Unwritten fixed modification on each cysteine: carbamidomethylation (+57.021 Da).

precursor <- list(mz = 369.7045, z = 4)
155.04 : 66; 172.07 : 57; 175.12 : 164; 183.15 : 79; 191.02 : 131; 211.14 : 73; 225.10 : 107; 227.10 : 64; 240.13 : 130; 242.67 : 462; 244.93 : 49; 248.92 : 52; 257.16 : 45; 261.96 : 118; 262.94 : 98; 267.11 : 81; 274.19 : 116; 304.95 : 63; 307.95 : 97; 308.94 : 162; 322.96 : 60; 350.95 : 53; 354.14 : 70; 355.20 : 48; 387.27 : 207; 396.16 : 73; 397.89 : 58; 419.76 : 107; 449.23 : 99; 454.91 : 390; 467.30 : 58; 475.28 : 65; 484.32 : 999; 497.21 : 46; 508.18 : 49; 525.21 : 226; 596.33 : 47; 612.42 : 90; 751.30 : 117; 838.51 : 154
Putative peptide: LGNSHQ[+0.9840]PEKPLVR (favoured); else LGN[+0.9840]SHQPEKPLVR (outside chance)
Source protein: Double-strand break repair protein MRE11 (MRE11, P49959) | Organism: Homo sapiens
Identified fragments under the best match: internal-GN = 172.07 | y1 = 175.12 | internal-PL-28 = 183.15 | internal-PL = 211.14 | internal-SH = 225.10 | internal-Q[+0.9840]P = 227.10 | y4^2+ = 242.67 | a3 = 257.16 | internal-HQ[+0.9840] = 267.11 | y2 = 274.19 | internal-SHQ[+0.9840] = 354.14 | internal-PEK = 355.20 | y3 = 387.27 | internal-GNSH = 396.16 | y10^3+ = 397.89 | y7^2+ = 419.76 | y12^3+ = 454.91 | y4-17 = 467.30 | y8-18^2+ = 475.28 | y4 = 484.32 | y10^2+ = 596.33 | y5 = 612.42 | y7 = 838.51

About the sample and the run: The sample was taken from Homo sapiens. MRN (Expi293F) with 80 bp dsDNA, ATP and ATM crosslinked with BS3, SDS-PAGE, in-gel trypsin digestion, C18 StageTips; EASY-nLC 1200 55 cm C18 column, Orbitrap Exploris 480 DDA top10, stepped HCD; xiSEARCH crosslink search. Sample details: material: purified recombinant MRN complex with ATM and DNA; strain: Expi293F (expression host); treatment: BS3 crosslinking with 80 bp dsDNA, ATP and ATM; extract: in-gel trypsin digest. Protease for the digest: trypsin. Measurements were performed with Orbitrap Exploris 480 as the instrument. Fragment peaks have been charge-reduced to 1+ wherever their charge could be determined.